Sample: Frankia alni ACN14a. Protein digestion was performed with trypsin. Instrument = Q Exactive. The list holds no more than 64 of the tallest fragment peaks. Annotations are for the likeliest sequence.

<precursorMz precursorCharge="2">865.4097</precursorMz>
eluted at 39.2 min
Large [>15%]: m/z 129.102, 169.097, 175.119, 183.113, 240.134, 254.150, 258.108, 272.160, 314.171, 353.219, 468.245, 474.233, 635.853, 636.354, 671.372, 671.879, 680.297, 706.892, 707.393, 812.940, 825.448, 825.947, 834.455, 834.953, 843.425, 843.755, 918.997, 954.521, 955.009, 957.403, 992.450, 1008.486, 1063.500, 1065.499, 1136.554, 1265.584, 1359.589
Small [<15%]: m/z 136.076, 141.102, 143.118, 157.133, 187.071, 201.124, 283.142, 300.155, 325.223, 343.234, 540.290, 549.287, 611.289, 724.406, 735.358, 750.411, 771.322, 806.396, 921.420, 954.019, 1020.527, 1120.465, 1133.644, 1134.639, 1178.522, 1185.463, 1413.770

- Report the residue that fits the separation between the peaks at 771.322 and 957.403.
  A residue mass of 186.079, that of tryptophan (W), matches the observed gap of 186.081.

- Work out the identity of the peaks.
  175.119 y1+ +R; 474.233 y4+ +PSD; 611.289 y5+ +H; 771.322 y6+ +C[Carbamidomethyl]; 957.403 y7+ +W; 1120.465 y8+ +Y; 1359.589 y11+ +PAA; 680.297 y11++; 201.124 b2+ +LS; 272.160 b3+ +A; 183.113 b2-H2O+; 254.150 b3-H2O+; 353.219 b4-H2O+; 240.134 internal PAA; 136.076 imm Y

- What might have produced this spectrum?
  LSAVPAAYWC[Carbamidomethyl]HPSDR
Estimated confidence: secure, 99%

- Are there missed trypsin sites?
  Zero missed sites.

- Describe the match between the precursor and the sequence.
  The error is +0.4 ppm relative to the theoretical m/z of 865.4094.

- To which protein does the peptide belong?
  DUF5926 domain-containing protein (FRAAL6720, Q0RB45), residues 158 to 172.

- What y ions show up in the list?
  y1, y4, y5, y6, y7, y8 and y11.